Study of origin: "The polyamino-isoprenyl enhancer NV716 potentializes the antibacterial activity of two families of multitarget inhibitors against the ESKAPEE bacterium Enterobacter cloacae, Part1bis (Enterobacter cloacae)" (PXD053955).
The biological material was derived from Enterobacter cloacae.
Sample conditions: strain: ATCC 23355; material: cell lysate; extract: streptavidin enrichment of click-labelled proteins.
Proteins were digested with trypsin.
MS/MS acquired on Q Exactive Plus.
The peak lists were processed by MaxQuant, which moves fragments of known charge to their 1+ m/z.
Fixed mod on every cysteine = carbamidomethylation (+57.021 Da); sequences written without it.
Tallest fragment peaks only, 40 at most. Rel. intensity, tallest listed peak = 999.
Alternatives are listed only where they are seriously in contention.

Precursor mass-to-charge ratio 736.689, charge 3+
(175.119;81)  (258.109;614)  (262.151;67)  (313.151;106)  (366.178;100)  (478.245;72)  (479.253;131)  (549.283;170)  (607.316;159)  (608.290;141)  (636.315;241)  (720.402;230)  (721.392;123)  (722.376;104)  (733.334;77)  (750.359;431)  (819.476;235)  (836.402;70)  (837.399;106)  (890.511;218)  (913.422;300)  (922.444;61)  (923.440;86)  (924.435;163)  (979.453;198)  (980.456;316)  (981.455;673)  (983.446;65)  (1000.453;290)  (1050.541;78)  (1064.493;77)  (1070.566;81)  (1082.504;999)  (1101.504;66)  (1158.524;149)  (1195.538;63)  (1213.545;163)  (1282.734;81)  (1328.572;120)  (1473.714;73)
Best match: VEHIQIVACGTSYNSGMVSR
Assignment confidence: 99%
Modified residues: only the fixed ones
Elemental formula: C92H150N28O31S2
Monoisotopic mass: 2207.0463 Da
Intensity explained: 40%
Fragment ions: 175.119 [y(1)] | 262.151 [y(2)] | 549.283 [y(5)] | 636.315 [y(6)] | 750.359 [y(7)] | 913.422 [y(8)] | 1000.453 [y(9)] | 1101.504 [y(10)] | 1158.524 [y(11)] | 366.178 [b(3)] | 607.316 [b(5)] | 720.402 [b(6)] | 819.476 [b(7)] | 890.511 [b(8)] | 1050.541 [b(9)] | 924.435 [b(17)^2] | 733.334 [y(7)-NH3]